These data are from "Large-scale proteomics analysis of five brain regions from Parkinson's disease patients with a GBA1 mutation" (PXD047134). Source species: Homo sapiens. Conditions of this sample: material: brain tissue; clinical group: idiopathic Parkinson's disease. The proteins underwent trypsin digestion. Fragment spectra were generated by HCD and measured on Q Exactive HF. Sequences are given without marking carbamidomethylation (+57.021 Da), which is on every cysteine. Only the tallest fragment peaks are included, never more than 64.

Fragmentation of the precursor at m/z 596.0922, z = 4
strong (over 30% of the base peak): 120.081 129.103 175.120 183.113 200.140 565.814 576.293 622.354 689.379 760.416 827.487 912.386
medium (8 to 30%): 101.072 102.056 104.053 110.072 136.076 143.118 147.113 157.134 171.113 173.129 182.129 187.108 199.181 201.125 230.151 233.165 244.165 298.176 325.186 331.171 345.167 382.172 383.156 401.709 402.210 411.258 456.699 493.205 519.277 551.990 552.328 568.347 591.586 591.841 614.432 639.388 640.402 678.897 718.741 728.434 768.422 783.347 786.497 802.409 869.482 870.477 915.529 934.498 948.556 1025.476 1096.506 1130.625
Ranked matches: {"QVGN(deam)VTKPTVIISQEGDKVVIR": "favoured", "Q(deam)VGNVTKPTVIISQEGDKVVIR": "outside chance"}
Protein match: Fatty acid-binding protein, brain (FABP7, O15540)
Precursor neutral mass: 2380.340 Da
Annotation (best match):
- a_1, 101.072
- imm(E), 102.056
- y_1, 175.120
- a_2, 200.140
- PTV internal, 298.176
- b_4-H2O, 382.172
- b_4-NH3, 383.156
- y_15³⁺, 551.990
- y_15³⁺ iso1, 552.328
- y_10²⁺, 565.814
- precursor-H2O⁴⁺, 591.586
- precursor-NH3⁴⁺, 591.841
- y_5, 614.432
- y_11²⁺, 622.354
- y_12²⁺, 678.897
- y_20³⁺, 718.741
- y_13²⁺, 728.434
- y_7, 786.497
- y_15²⁺, 827.487
- y_8, 915.529
- y_10, 1130.625